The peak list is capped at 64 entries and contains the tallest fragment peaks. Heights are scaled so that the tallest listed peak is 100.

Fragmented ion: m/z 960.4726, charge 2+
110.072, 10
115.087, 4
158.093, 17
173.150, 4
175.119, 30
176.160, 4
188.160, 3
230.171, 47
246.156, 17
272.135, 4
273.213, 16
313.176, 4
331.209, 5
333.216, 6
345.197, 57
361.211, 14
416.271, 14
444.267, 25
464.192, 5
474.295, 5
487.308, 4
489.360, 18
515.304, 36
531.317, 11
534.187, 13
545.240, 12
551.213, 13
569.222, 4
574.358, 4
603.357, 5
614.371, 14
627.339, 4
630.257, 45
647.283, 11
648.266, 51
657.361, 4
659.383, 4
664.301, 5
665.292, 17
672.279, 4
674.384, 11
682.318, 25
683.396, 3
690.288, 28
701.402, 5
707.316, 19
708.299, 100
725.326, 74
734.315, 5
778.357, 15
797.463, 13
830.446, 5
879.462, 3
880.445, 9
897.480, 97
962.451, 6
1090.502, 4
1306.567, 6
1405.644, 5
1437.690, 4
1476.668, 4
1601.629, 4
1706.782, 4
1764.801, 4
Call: [+229.1629]-DVAVSEEVGQAAC[+57.0215]EAR [near certain]
Mods: a TMT 6/10/11-plex tag on the N-terminus and carbamidomethylation on C13 | Molecular formula: C75[13C]4H131N22[15N]O30S | Monoisotopic mass: 1918.9257 Da | Precursor error: +2.6 ppm | Backbone bonds with an ion: 8 of 15 | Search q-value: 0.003 | Protein match: Filamin-binding LIM protein 1 (Fblim1, Q71FD7) | Position in protein: 23-38 | Taxon: Mus musculus | Observed mass: 1918.931 Da | Order not fixed by the main ion series: E7-E14
Marked peaks: {"158.093": "y1-NH3", "175.119": "y1", "230.171": "whole tag", "246.156": "y2", "345.197": "b1", "416.271": "a2", "444.267": "b2", "487.308": "a3", "515.304": "b3", "614.371": "b4", "683.396": "b5-H2O", "701.402": "b5", "830.446": "b6", "1090.502": "y10", "1306.567": "y12", "1405.644": "y13", "1476.668": "y14"}

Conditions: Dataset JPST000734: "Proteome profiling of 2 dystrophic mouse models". The sample derives from Mus musculus. Conditions of this sample: strain: C57BL/6 background; material: tibialis anterior muscle; health: mixed: healthy and Duchenne muscular dystrophy models; time: 80 weeks of age; multiplexed genotypes: wild type, mdx, mdx52 (3 mice each); fraction: IEF fraction 12. The peptides come from proteins digested with trypsin. Which instrument and fragmentation? Q Exactive and HCD.